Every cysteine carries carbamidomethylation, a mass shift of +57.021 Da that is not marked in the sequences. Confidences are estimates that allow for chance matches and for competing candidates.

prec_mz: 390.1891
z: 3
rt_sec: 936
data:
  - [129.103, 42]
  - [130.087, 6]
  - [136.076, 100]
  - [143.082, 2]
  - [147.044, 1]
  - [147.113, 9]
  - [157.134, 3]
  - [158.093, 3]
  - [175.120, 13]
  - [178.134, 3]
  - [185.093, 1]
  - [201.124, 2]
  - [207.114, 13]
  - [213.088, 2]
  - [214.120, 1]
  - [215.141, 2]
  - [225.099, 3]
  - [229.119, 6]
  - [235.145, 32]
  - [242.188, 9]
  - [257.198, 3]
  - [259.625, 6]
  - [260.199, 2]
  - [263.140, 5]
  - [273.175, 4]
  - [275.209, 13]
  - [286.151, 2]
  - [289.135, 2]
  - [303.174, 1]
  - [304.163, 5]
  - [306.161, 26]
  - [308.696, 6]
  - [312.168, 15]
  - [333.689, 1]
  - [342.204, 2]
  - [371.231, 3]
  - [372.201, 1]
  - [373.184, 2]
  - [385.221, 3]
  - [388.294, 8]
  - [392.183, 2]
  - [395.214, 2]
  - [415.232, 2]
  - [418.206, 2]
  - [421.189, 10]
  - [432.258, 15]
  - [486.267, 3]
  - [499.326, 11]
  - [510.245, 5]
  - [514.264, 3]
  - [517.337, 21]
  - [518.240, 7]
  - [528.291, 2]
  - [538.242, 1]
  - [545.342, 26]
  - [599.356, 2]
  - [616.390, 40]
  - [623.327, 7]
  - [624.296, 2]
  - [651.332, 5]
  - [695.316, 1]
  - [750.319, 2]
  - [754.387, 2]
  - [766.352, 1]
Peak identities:
| m/z | ion |
|---|---|
| 158.093 | y1-NH3 |
| 175.120 | y1 |
| 201.124 | a2 |
| 229.119 | b2 |
| 259.625 | y4++ |
| 289.135 | y2-NH3 |
| 306.161 | y2 |
| 385.221 | b3 |
| 421.189 | y3 |
| 486.267 | a4 |
| 514.264 | b4 |
| 518.240 | y4 |
Match: IDREHPDMR - secure, 99%
Calculated mass: 1167.5455 Da
Precursor mass error: -0.0 ppm
Matched intensity: 15%
Backbone bonds with an ion: 7 of 8
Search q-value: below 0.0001
Organism: Mus musculus
Observed mass: 1167.545 Da
Stretches of unproven order: I1-D2

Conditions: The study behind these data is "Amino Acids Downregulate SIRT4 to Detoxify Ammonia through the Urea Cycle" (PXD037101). The sample is from Mus musculus. Conditions of this sample: material: liver; extract: carbamyl-lysine peptide immunoenrichment. Protein digestion was performed with trypsin. Spectra from Orbitrap Fusion Lumos, fragmentation method HCD.